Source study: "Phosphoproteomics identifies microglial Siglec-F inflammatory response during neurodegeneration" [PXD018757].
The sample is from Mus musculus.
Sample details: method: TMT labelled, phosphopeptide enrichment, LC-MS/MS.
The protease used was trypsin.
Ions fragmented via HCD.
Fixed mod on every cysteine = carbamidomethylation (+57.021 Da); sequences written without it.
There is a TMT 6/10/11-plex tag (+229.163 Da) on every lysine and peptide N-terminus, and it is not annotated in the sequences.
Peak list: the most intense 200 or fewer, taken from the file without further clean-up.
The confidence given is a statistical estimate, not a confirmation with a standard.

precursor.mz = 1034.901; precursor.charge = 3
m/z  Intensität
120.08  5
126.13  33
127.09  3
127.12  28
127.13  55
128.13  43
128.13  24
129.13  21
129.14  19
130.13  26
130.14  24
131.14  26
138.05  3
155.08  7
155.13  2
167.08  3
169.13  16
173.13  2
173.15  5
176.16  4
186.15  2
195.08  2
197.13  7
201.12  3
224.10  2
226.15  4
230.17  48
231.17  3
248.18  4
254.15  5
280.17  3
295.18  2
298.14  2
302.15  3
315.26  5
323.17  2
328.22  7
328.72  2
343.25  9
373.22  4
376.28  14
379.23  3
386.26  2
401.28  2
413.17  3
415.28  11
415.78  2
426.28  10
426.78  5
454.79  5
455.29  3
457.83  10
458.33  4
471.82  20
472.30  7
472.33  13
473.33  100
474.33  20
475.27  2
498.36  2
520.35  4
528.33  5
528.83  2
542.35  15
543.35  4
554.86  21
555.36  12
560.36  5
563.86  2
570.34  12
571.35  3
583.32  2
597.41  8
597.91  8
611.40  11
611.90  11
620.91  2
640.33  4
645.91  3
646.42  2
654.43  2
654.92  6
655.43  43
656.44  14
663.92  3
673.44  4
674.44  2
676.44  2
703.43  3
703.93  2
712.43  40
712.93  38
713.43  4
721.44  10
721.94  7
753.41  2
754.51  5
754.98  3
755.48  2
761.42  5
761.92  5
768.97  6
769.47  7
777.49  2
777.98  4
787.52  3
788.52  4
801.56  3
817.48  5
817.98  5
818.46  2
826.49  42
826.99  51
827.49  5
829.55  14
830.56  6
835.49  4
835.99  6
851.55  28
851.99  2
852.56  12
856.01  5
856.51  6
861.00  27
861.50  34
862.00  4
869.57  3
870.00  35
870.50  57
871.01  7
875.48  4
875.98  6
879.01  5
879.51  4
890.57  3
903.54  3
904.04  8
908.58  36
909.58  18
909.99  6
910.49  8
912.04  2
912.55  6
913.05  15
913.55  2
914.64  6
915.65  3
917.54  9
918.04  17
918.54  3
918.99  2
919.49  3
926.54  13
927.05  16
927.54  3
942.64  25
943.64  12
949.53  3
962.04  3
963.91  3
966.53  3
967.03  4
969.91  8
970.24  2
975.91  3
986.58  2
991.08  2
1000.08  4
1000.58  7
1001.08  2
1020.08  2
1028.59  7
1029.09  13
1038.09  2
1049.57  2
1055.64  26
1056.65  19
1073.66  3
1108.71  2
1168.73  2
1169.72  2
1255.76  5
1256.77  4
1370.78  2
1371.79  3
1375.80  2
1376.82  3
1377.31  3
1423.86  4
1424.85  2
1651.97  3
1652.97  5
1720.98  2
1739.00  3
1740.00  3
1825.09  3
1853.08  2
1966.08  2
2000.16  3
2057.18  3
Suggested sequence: IEKLPS[Phospho]ISDLDSIFGPVLS[Phospho]PK, confident, 99%
Mods: phosphorylation on S6 and phosphorylation on S19 | Matched intensity: 78% | Source protein: SH3-containing GRB2-like protein 3-interacting protein 1 (Sgip1, Q8VD37) | Protein positions: 282-302 | Protein's organism: Mus musculus
What each peak is: y2 473.33 | b12-H3PO4++ isotope 870.50 | tag reporter 127.13 | b11-H3PO4++ isotope 826.99 | intact tag 230.17 | y4-H3PO4 655.43 | tag reporter 128.13 | b11-H3PO4++ 826.49 | b9-H3PO4++ 712.43 | b9-H3PO4++ isotope 712.93 | y7-H3PO4 908.58 | b12-H3PO4++ 870.00 | tag reporter 126.13 | y6-H3PO4 851.55 | tag reporter 127.12 | y8-H3PO4 1055.64 | tag reporter 131.14 | tag reporter 130.13 | b4 942.64 | tag reporter 130.14 | tag reporter 128.13 | b6-H3PO4++ 554.86 | tag reporter 129.13 | y2 isotope 474.33 | b4++ 471.82 | y8-H3PO4 isotope 1056.65 | tag reporter 129.14 | y7-H3PO4 isotope 909.58 | b13-H3PO4++ isotope 927.05 | int PV-CO 169.13 | y3-H3PO4 542.35 | b3 829.55 | y1 376.28 | y4-H3PO4 isotope 656.44 | b13-H3PO4++ 926.54 | b4++ isotope 472.33 | b15-H3PO4++ isotope 1029.09 | b6-H3PO4++ isotope 555.36 | b4 isotope 943.64 | y6-H3PO4 isotope 852.56 | b3++ 415.28 | b7-H3PO4++ 611.40 | b7-H3PO4++ isotope 611.90 | y6-H3PO4++ 426.28 | b1 343.25 | b12-H2O++ isotope 910.49 | int GP 155.08 | b10-H3PO4++ isotope 769.47 | b14-H3PO4++ isotope 1000.58 | int PV 197.13 | b2 472.30 | b12-H3PO4++ 2nd isotope 871.01 | y4-H3PO4++ 328.22 | b15-H3PO4++ 1028.59 | b10-H3PO4++ 768.97 | b3 isotope 830.56 | b11++ isotope 875.98 | b12-H2O++ 909.99 | a4 914.64 | b8-H3PO4++ 654.92 | int GPV 254.15 | a1 315.26 | b11-H3PO4++ 2nd isotope 827.49 | b11-H3PO4 isotope 1652.97 | immonium F 120.08 | y7-H3PO4++ 454.79 | y10-H3PO4 1255.76 | b9++ 761.42 | y5-H3PO4 754.51 | y8-H3PO4++ 528.33 | b9++ isotope 761.92 | y6-H3PO4++ isotope 426.78 | y10-H3PO4 isotope 1256.77 | b14-H3PO4++ 1000.08 | b9-H3PO4++ 2nd isotope 713.43 | b11++ 875.48 | b13-NH3++ 967.03 | b5++ 520.35 | y3-H3PO4 isotope 543.35 | y3 640.33 | b9-H3PO4 1423.86 | int GP-CO 127.09 | intact tag isotope 231.17 | b11-H3PO4 1651.97 | b12-H3PO4 isotope 1740.00 | y11-H3PO4 isotope 1371.79 | b12++ isotope 919.49 | b12-H3PO4 1739.00 | a4 isotope 915.65 | y7-H3PO4++ isotope 455.29 | int IS 201.12 | b13-H2O++ 966.53 | y6 949.53 | int FGP 302.15 | b13-H3PO4++ 2nd isotope 927.54 | a3 801.56 | b3++ isotope 415.78 | b12++ 918.99 | b6-H3PO4 1108.71 | y4-H3PO4++ isotope 328.72 | y11-H3PO4 1370.78 | y9-H3PO4 1168.73 | y6++ 475.27 | y4 753.41 | y9-H3PO4 isotope 1169.72 | y8-H3PO4++ isotope 528.83 | int IS-CO 173.13 | b14-H3PO4++ 2nd isotope 1001.08